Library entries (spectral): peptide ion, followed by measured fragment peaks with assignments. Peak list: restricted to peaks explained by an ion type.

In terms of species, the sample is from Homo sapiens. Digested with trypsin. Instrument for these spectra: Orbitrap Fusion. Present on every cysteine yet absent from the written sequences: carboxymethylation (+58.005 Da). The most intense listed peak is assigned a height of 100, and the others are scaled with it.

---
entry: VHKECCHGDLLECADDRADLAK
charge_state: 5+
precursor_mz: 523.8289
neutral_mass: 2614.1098
mzs: [209.1391,218.1494,237.1340,331.2334,375.8069,379.1733,394.7157,413.5009,452.2292,458.1996,487.7478,554.2002,559.2498,563.2067,568.2545,610.7432,619.7484,623.7697,632.7752,673.3937,676.2901,689.3160,740.8112,903.4455]
intensities: [3.3,7.0,21.7,11.5,7.6,2.6,22.3,2.4,19.8,3.2,27.1,4.0,3.8,57.3,69.4,6.6,100.0,36.0,56.3,2.5,34.9,4.1,11.2,2.5]
assignment: ["a2","y2","b2","y3","b9^3","y10^3","y7^2","b10^3","y8^2","ADDR internal","y9^2","b9-H2O^2","y10-H2O^2","b9^2","y10^2","b10-H2O^2","b10^2","y11-H2O^2","y11^2","y6","b11^2","y12^2","b12^2","y8"]
Certainty: secure, 99%

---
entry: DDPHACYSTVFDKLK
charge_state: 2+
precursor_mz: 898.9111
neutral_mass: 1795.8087
mzs: [235.1183,244.1280,260.1963,388.2920,465.1729,467.1706,536.2060,735.3566,774.8763,783.8849,825.8586,937.5375,1100.5920,1261.6107,1332.6519]
intensities: [19.2,3.5,5.8,7.1,7.8,4.9,5.7,17.7,6.4,100.0,6.2,6.1,8.9,16.2,23.0]
assignment: ["PH internal","DK internal","y2","y3","b4","PHAC internal","b5","y12^2","y13-H2O^2","y13^2","b14^2","y8","y9","y10","y11"]
Certainty: secure, 99%

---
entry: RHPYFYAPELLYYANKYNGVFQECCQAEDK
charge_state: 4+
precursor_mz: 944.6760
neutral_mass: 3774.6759
mzs: [227.1015,262.1386,276.1339,294.1660,340.1859,432.7111,462.2185,468.2305,554.2807,576.1972,581.2762,637.8188,658.7401,694.3597,701.3496,751.2924,775.8922,857.4242,864.4133,907.4538,912.3044,935.4501,1031.9236,1032.4279,1041.3478,1095.5410,1113.4554,1152.3795,1161.5437,1169.4108,1181.0754,1181.5728,1194.9888,1195.4888,1230.6055,1231.1107,1251.5356,1252.0343,1274.6283,1316.4717,1387.7148,1472.5635]
intensities: [21.2,16.3,12.5,14.4,29.4,15.0,17.3,15.5,11.0,7.9,62.9,53.7,15.0,38.0,22.7,14.0,21.6,7.9,26.6,18.8,42.3,100.0,14.8,20.7,51.4,9.7,24.2,15.6,36.2,19.0,23.4,41.6,32.8,58.3,15.3,29.8,9.1,19.6,26.7,53.3,22.8,9.7]
assignment: ["PE internal","y2","FQ internal","b2","PEL internal","b6^2","y4","b7^2","b4","y9-H2O^2","b9^2","b10^2","y10^2","b11^2","b5","y6","b12^2","b13^2","b6","a7","y7","b7","y17^2","y17^2+i","y8","b17^2","y18^2","y9-NH3","b9","y9","b19^2","b19^2+i","y19^2","y19^2+i","b20^2","b20^2+i","y20^2","y20^2+i","b10","y10","b11","y12"]
Certainty: secure, 99%

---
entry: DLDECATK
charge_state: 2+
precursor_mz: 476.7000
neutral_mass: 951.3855
mzs: [129.1016,147.1123,201.1227,229.1176,245.0761,248.1603,319.1977,406.0935,480.2149,591.2434,609.2574,706.2729,724.2826]
intensities: [5.7,5.2,100.0,8.7,2.3,6.1,4.6,2.5,6.9,3.7,12.0,6.5,60.5]
assignment: ["y1-H2O","y1","a2","b2","DE internal","y2","y3","DEC internal","y4","y5-H2O","y5","y6-H2O","y6"]
Certainty: secure, 99%

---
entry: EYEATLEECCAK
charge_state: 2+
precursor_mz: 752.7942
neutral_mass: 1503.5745
mzs: [129.1017,136.0750,147.1120,173.0909,187.1435,201.0864,215.1379,218.1494,243.1331,259.0922,265.1178,275.1021,284.1231,293.1125,302.1336,364.1489,379.1640,404.1448,422.1557,456.1754,465.1978,475.1815,493.1926,497.6991,533.2111,540.1802,576.2298,597.7363,651.2093,669.2211,689.3075,780.2521,798.2621,911.3453,994.3823,1012.3925,1065.4147,1066.4017,1083.4288,1194.4583,1212.4702]
intensities: [2.4,12.8,5.0,7.0,4.2,10.4,4.3,7.6,2.9,2.5,77.0,49.7,9.8,31.2,3.1,5.6,12.7,51.2,13.5,3.0,2.8,15.6,2.9,2.6,3.0,25.9,19.5,3.0,6.8,39.8,4.2,14.5,80.1,84.0,5.1,100.0,10.8,2.4,78.9,11.4,51.2]
assignment: ["y1-H2O","imm. Y","y1","AT internal","TL-CO internal","EA internal","TL internal","y2","LE internal","EE internal","a2","b2-H2O","EAT-H2O internal","b2","EAT internal","YEA internal","y3","b3-H2O","b3","y7^2","a4","b4-H2O","b4","y8-H2O^2","y9-H2O^2","y4","b5-H2O","y10-H2O^2","y5-H2O","y5","b6-H2O","y6-H2O","y6","y7","y8-H2O","y8","y9-H2O","y9-NH3","y9","y10-H2O","y10"]
Certainty: secure, 99%